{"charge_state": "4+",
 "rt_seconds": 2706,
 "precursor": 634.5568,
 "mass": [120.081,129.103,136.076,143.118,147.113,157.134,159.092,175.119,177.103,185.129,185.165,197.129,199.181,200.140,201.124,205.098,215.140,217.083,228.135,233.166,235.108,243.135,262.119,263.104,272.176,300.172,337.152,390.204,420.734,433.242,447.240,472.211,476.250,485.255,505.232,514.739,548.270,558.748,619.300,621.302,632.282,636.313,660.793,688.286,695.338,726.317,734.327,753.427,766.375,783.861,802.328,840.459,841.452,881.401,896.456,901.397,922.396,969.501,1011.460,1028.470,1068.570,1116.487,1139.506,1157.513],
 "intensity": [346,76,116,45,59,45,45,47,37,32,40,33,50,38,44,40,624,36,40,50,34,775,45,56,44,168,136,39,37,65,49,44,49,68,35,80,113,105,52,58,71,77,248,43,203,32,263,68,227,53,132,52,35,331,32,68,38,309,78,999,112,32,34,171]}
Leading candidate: LGRPLTDSEVFGFSQVNSEHC[Carbamidomethyl]R
Probability correct: 99%
Other possibilities: none in contention
Modifications: carbamidomethylation on C21
Elemental formula: C108H167N33O36S
Error: +0.3 ppm
Share of listed intensity explained: 29%
Backbone bonds with an ion: 12 of 21
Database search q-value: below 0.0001
Precursor neutral mass: 2534.198 Da
Assignments:
* 120.08 = Imm-F
* 969.50 = b9
* 734.33 = y12 2+
* 660.79 = y11 2+
* 802.33 = y6
* 1068.57 = b10
* 558.75 = y9 2+
* 632.28 = y10 2+
* 485.26 = b9 2+
* 753.43 = b7
* 901.40 = y7
* 783.86 = y13 2+
* 840.46 = b8
* 476.25 = b9-H2O 2+
* 175.12 = y1
* 143.12 = a2
* 472.21 = y3
* 688.29 = y5
* 420.73 = b8 2+
* 1116.49 = y9

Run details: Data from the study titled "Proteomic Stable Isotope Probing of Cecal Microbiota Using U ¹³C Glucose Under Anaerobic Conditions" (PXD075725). Sample conditions: organism: mouse cecal microbiota; treatment: 100% U-13C glucose labelling; medium: deoxygenated M9 medium with 0.3 g/L sodium thioglycolate; setting: anaerobic incubation. Protease used: trypsin. Setup: Orbitrap Fusion Lumos, HCD.